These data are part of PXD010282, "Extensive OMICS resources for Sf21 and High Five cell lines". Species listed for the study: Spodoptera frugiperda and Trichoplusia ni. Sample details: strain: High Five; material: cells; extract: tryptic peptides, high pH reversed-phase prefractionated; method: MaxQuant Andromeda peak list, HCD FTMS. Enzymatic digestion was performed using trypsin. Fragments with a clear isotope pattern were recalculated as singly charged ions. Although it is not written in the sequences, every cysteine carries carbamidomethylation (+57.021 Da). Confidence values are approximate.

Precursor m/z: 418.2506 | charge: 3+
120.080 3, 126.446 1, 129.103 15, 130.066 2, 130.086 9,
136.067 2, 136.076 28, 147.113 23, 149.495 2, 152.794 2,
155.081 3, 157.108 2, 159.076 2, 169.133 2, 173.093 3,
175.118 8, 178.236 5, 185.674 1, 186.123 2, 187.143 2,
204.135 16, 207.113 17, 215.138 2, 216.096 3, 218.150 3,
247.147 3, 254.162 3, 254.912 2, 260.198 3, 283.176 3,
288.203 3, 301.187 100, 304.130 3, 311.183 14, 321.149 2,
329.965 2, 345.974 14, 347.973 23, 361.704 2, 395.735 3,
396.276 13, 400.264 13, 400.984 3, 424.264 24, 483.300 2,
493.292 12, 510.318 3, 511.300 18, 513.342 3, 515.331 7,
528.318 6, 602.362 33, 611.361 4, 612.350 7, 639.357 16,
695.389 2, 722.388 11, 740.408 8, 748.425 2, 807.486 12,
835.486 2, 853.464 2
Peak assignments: y1-18 at 129.103 | y1-17 at 130.086 | y1 at 147.113 | internal PG at 155.081 | y2-18 at 186.123 | internal TL-28 at 187.143 | y2 at 204.135 | internal TL at 215.138 | internal SQ at 216.096 | b5-18^2 at 247.147 | b2 at 254.162 | y3-18 at 283.176 | y3 at 301.187 | b3 at 311.183 | b7-18^2 at 361.704 | b4 at 424.264 | b5-18 at 493.292 | b5 at 511.300 | y5 at 513.342 | a6 at 611.361 | b6 at 639.357 | b7-18 at 722.388 | b7 at 740.408 | b8-18 at 835.486
Call: RPGLSQTLVPGK, high
Error: +0.0 ppm; Bond coverage: 9 of 11; Measured neutral mass: 1251.730 Da